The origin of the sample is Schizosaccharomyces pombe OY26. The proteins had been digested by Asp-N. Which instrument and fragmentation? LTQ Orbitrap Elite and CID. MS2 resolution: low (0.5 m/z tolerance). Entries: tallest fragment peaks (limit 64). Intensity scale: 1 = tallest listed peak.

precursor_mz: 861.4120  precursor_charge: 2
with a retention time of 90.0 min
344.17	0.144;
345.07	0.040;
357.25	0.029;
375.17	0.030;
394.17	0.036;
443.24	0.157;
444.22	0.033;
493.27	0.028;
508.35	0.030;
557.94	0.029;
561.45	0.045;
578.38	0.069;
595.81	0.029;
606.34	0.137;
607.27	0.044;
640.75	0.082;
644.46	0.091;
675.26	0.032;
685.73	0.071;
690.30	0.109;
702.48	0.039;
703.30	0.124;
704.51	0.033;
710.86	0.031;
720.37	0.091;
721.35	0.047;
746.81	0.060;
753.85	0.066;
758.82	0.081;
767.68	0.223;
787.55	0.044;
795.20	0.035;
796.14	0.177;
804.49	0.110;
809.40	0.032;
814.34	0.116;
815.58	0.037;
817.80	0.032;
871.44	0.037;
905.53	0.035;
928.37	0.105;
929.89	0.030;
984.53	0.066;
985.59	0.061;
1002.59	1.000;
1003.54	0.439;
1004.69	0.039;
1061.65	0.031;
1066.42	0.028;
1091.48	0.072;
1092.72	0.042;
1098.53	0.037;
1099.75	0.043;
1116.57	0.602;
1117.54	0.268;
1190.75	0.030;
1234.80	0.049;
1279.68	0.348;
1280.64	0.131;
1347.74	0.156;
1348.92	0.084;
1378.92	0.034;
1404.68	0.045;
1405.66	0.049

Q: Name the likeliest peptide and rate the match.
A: DDIVYNPTC(+57.02)RLGEGI (confident, 99%)

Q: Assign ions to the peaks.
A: 344.17 [b3], 357.25 [y4-H2O], 375.17 [y4], 443.24 [b4], 444.22 [b4 isotope], 578.38 [a5], 606.34 [b5], 607.27 [b5 isotope], 640.75 [y11 2+], 644.46 [y6], 690.30 [y12 2+], 702.48 [b6-H2O], 703.30 [b6-NH3], 720.37 [b6], 721.35 [b6 isotope], 767.68 [b13 2+], 796.14 [b14 2+], 804.49 [y7], 905.53 [y8], 984.53 [y9-H2O], 1002.59 [y9], 1003.54 [y9 isotope], 1098.53 [y10-H2O], 1116.57 [y10], 1117.54 [y10 isotope], 1279.68 [y11], 1280.64 [y11 isotope], 1347.74 [b11], 1348.92 [b11 isotope], 1404.68 [b12], 1405.66 [b12 isotope]

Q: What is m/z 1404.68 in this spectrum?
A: m/z 1404.68, ion b12, the first 12 residues (DDIVYNPTCRLG), charge 1+.

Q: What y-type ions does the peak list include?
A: y4, y6, y7, y8, y9, y10, y11 and y12.

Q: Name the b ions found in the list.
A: b3, b4, b5, b6, b11, b12, b13 and b14.